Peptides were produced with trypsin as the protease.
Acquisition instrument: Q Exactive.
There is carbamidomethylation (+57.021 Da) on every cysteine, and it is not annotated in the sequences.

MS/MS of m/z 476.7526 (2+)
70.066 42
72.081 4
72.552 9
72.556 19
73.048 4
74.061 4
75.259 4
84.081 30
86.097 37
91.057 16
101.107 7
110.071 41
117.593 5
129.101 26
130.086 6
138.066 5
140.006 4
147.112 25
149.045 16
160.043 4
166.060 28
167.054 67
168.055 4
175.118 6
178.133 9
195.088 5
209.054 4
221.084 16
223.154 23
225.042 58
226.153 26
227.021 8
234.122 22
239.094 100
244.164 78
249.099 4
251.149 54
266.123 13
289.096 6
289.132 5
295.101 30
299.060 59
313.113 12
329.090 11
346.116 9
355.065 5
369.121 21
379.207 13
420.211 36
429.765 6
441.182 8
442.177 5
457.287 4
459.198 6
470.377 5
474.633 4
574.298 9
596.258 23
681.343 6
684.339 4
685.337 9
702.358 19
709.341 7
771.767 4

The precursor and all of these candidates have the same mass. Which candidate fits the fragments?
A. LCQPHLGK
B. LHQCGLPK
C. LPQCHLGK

LHQCGLPK, candidate B. Number of matched b and y ions: 2 for A, 9 for B and 2 for C.

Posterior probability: 99%
Labelled peaks:
mz,ion
244.164,y2
251.149,b2
70.066,imm P
110.071,imm H
86.097,imm L/I
420.211,y7++
84.081,imm K-NH3
226.153,y2-H2O
129.101,y1-H2O
147.112,y1
223.154,a2
596.258,b5
702.358,y6
379.207,b3
346.116,internal-QCG
574.298,y5
709.341,b6
101.107,imm K
130.086,y1-NH3
681.343,a6
459.198,internal-QCGL